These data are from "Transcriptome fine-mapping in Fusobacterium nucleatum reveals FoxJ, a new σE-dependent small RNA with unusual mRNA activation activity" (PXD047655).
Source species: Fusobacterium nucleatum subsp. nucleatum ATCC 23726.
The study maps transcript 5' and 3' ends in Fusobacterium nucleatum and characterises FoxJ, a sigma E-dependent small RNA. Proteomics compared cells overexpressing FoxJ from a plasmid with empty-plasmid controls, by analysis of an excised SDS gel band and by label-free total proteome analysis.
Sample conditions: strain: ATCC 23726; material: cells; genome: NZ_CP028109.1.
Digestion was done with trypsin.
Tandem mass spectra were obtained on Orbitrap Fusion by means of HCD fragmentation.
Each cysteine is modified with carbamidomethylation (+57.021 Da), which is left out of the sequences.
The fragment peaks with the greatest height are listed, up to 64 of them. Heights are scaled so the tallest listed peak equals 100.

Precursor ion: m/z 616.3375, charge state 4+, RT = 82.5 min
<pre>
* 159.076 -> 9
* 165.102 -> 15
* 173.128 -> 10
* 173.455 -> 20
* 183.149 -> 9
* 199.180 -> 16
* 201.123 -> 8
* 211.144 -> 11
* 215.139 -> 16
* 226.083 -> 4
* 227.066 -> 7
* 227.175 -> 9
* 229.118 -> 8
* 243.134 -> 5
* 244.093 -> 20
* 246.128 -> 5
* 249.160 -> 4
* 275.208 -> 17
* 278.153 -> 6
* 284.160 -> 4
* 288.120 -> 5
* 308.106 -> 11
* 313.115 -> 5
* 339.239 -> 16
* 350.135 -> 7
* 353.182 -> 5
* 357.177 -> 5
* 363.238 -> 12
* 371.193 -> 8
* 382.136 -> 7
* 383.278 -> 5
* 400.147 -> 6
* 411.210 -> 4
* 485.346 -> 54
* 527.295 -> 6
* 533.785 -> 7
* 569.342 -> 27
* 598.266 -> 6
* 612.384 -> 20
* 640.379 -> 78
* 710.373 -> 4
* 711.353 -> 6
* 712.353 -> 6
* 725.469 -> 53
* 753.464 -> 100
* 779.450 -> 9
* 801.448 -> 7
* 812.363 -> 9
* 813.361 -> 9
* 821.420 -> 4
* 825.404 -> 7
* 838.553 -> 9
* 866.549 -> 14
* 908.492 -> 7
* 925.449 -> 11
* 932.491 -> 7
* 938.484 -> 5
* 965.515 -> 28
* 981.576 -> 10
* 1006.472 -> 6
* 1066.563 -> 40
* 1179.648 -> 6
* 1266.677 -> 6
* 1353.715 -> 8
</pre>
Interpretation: IIRGEALIDQSSITGEYMPIKK, 0.99
Formula: C109H184N28O34S | Mass error: -1.7 ppm | Explained intensity: 75% | Cleavages seen: 16 of 21 | Protein's organism: Fusobacterium nucleatum
Marked peaks:
<pre>
* 159.076 -> 9 (internal TG)
* 165.102 -> 15 (?)
* 173.128 -> 10 (internal SI-CO)
* 173.455 -> 20 (?)
* 183.149 -> 9 (internal PI-CO)
* 199.180 -> 16 (a2)
* 201.123 -> 8 (internal SI)
* 211.144 -> 11 (internal PI)
* 215.139 -> 16 (internal IT)
* 226.083 -> 4 (?)
* 227.066 -> 7 (?)
* 227.175 -> 9 (b2)
* 229.118 -> 8 (internal ID)
* 243.134 -> 5 (?)
* 244.093 -> 20 (internal DQ)
* 246.128 -> 5 (?)
* 249.160 -> 4 (?)
* 275.208 -> 17 (y2)
* 278.153 -> 6 (?)
* 284.160 -> 4 (?)
* 288.120 -> 5 (internal TGE)
* 308.106 -> 11 (?)
* 313.115 -> 5 (?)
* 339.239 -> 16 (internal PIK)
* 350.135 -> 7 (internal GEY)
* 353.182 -> 5 (?)
* 357.177 -> 5 (internal IDQ)
* 363.238 -> 12 (?)
* 371.193 -> 8 (internal GEAL)
* 382.136 -> 7 (?)
* 383.278 -> 5 (b3)
* 400.147 -> 6 (?)
* 411.210 -> 4 (?)
* 485.346 -> 54 (y4)
* 527.295 -> 6 (?)
* 533.785 -> 7 (y9++)
* 569.342 -> 27 (b5)
* 598.266 -> 6 (?)
* 612.384 -> 20 (a6)
* 640.379 -> 78 (b6)
* 710.373 -> 4 (?)
* 711.353 -> 6 (?)
* 712.353 -> 6 (?)
* 725.469 -> 53 (a7)
* 753.464 -> 100 (b7)
* 779.450 -> 9 (y6)
* 801.448 -> 7 (?)
* 812.363 -> 9 (?)
* 813.361 -> 9 (?)
* 821.420 -> 4 (?)
* 825.404 -> 7 (?)
* 838.553 -> 9 (a8)
* 866.549 -> 14 (b8)
* 908.492 -> 7 (y7)
* 925.449 -> 11 (?)
* 932.491 -> 7 (?)
* 938.484 -> 5 (?)
* 965.515 -> 28 (y8)
* 981.576 -> 10 (b9)
* 1006.472 -> 6 (?)
* 1066.563 -> 40 (y9)
* 1179.648 -> 6 (y10)
* 1266.677 -> 6 (y11)
* 1353.715 -> 8 (y12)
</pre>